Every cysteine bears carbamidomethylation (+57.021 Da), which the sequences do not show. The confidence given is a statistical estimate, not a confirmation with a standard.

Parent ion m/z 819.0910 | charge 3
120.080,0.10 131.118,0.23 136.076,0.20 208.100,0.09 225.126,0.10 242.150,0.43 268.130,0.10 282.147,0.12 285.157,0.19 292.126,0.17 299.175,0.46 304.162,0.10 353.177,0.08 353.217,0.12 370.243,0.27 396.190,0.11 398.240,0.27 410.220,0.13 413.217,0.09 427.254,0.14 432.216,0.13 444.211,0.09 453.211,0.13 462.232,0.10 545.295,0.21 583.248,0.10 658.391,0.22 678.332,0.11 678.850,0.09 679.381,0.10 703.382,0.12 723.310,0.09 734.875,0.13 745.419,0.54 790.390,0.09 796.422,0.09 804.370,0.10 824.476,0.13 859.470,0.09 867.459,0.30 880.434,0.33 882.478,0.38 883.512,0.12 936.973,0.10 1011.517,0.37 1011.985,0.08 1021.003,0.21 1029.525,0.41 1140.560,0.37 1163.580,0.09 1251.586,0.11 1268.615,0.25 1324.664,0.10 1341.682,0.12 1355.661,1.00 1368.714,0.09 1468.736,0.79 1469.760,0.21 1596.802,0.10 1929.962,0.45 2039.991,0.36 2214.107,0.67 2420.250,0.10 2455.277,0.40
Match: LQGVQGLYQLSQEEHSLLQER
Confidence: 0.99
Modified residues: none
Calculated mass: 2454.2503 Da
Share of listed intensity explained: 72%
Assigned peaks:
- 1355.66: y11
- 1468.74: y12
- 2214.11: y19
- 745.42: y6
- 299.18: b3
- 1929.96: y16
- 242.15: b2
- 1029.53: y17^2
- 882.48: y7
- 1011.52: y8
- 1140.56: y9
- 2039.99: y17-H2O
- 880.43: y14^2
- 398.24: b4
- 370.24: a4
- 1268.62: y10
- 658.39: y5
- 545.30: y4
- 1021.00: y17-NH3^2
- 136.08: Y immonium
- 285.16: internal QGV
- 432.22: y3
- 734.88: y12^2
- 282.15: b3-NH3
- 1251.59: y10-NH3
- 678.33: y11^2
- 462.23: internal QGLY
- 1596.80: y13
- 225.13: b2-NH3
- 679.38: b7-NH3
- 304.16: y2
- 936.97: y15^2
- 859.47: b8
- 208.10: y3-NH3^2
- 790.39: y13-NH3^2

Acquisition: Sample species: Sus scrofa domesticus. Sperm pellets extracted in urea/thiourea/CHAPS buffer, cleaned by 1D SDS-PAGE, in-gel trypsin digestion; nanoLC C18 180 min gradient on TripleTOF 5600, data-dependent acquisition for the spectral library and SWATH for quantification. Enzyme used for proteolysis: trypsin. Instrument of acquisition: TripleTOF 5600.